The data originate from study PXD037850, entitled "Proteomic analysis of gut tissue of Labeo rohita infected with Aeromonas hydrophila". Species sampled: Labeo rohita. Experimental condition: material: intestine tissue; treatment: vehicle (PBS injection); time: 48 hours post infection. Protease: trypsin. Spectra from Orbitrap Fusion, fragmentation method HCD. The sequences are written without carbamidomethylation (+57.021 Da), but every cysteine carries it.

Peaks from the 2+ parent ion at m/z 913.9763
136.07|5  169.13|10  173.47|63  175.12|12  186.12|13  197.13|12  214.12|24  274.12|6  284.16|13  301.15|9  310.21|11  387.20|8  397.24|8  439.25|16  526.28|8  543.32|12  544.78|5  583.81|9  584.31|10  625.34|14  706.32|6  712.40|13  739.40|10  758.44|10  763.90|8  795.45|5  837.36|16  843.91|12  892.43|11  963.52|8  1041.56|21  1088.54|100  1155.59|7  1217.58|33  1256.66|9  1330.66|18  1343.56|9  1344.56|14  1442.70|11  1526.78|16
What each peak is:
m/z 175.12: y1 +R
m/z 892.43: y8
m/z 1088.54: y10 +PV
m/z 544.78: y10++
m/z 1217.58: y11 +E
m/z 1330.66: y12 +L
m/z 1526.78: y14 +PV
m/z 763.90: y14++
m/z 214.12: b2 +NV
m/z 301.15: b3 +S
m/z 739.40: b7
m/z 186.12: a2
m/z 169.13: internal-PV-CO
m/z 197.13: internal-PV
m/z 284.16: internal-VSP
m/z 310.21: internal-PVL
m/z 397.24: internal-SPVL
m/z 439.25: internal-PVLE
Shortlist:
- NVSPVLEPVGCSTLAQR | good
Chemical formula: C77H131N23O26S | Theoretical neutral mass: 1825.9356 Da | Precursor error: +1.3 ppm | Bond coverage: 7 of 16 | Observed mass: 1825.938 Da | Order not shown by the fragments: N1-V2, P4-V5, P8-V9, G10-Q16